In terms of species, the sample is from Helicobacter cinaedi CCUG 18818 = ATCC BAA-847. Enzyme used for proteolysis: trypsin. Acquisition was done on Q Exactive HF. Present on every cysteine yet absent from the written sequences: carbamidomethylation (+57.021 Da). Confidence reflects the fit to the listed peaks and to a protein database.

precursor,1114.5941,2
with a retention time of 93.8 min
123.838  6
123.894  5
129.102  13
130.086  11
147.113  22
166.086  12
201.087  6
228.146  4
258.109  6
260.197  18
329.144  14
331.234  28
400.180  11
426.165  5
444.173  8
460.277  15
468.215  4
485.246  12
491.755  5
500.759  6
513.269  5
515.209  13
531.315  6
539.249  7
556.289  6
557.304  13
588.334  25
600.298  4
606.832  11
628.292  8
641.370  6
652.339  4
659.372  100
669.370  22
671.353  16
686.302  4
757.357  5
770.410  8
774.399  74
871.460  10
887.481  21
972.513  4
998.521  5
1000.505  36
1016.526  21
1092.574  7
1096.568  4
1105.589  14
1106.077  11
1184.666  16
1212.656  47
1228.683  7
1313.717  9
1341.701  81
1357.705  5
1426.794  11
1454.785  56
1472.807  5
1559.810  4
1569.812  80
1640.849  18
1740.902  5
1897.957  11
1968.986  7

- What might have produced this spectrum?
  ARQEAITTELVEIN(deam)AGAEAIK - 99%

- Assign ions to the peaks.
  y1 147.11
y2 260.20
y3 331.23
y4 460.28
y5 531.32
y6 588.33
y7 659.37
y8 774.40
y9 887.48
y10 1016.53
y12 1228.68
y15 1559.81
b2 228.15
b4 485.25
b5 556.29
b6 669.37
b7 770.41
b8 871.46
b9 1000.51
b10²⁺ 557.30
b11 1212.66
b11²⁺ 606.83
b12 1341.70
b12²⁺ 671.35
b13 1454.79
b14 1569.81
b15 1640.85
b18 1897.96
b19 1968.99
y1-H2O 129.10
y1-NH3 130.09
y10-H2O 998.52
b4-NH3 468.22
b6-NH3 652.34
b10-NH3 1096.57
a6 641.37
a9 972.51
a11 1184.67
a13 1426.79
precursor-H2O²⁺ 1105.59
precursor-NH3²⁺ 1106.08
EA internal 201.09
QE internal 258.11
QEA internal 329.14

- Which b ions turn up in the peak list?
  b2, b4, b5, b6, b7, b8, b9, b10, b11, b12, b13, b14, b15, b18 and b19.

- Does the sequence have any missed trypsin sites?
  Uncut after R2; total 1.

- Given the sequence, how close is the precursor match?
  Calculation gives m/z 1114.5921, hence an error of +1.8 ppm.